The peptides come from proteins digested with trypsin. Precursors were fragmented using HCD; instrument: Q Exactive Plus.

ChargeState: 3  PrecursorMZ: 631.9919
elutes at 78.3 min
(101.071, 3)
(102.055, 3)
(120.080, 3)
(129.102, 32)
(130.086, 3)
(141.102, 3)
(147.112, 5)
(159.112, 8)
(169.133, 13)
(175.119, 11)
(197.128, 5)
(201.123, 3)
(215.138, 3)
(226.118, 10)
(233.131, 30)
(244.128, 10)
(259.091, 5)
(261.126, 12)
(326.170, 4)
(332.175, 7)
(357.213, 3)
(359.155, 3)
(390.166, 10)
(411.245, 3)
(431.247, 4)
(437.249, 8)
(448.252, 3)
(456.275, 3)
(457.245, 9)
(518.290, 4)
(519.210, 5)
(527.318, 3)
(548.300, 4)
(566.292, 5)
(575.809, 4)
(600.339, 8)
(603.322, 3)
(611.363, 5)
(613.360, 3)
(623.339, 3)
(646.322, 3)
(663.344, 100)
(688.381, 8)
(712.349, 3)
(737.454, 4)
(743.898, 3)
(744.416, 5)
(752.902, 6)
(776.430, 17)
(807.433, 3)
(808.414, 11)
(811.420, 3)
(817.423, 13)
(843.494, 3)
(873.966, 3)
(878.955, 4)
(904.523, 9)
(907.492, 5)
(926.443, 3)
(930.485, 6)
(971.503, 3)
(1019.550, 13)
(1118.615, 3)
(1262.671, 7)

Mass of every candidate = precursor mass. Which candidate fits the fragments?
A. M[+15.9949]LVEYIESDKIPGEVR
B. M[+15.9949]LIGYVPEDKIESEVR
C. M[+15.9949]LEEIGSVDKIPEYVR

C

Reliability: 0.99
Fragment matches:
| m/z | ion |
|---|---|
| 175.119 | y1 |
| 437.249 | y3 |
| 566.292 | y4 |
| 663.344 | y5 |
| 332.175 | y5²⁺ |
| 776.430 | y6 |
| 904.523 | y7 |
| 1019.550 | y8 |
| 1118.615 | y9 |
| 603.322 | y10²⁺ |
| 1262.671 | y11 |
| 688.381 | y12²⁺ |
| 752.902 | y13²⁺ |
| 817.423 | y14²⁺ |
| 873.966 | y15²⁺ |
| 261.126 | b2 |
| 390.166 | b3 |
| 519.210 | b4 |
| 646.322 | y5-NH3 |
| 743.898 | y13-H2O²⁺ |
| 808.414 | y14-H2O²⁺ |
| 197.128 | b2-CH4SO |
| 326.170 | b3-CH4SO |
| 712.349 | b7-CH4SO |
| 811.420 | b8-CH4SO |
| 926.443 | b9-CH4SO |
| 233.131 | a2 |
| 244.128 | internal-DK |
| 259.091 | internal-EE |
| 357.213 | internal-DKI |
| 359.155 | internal-GSVD |
| 102.055 | imm. E |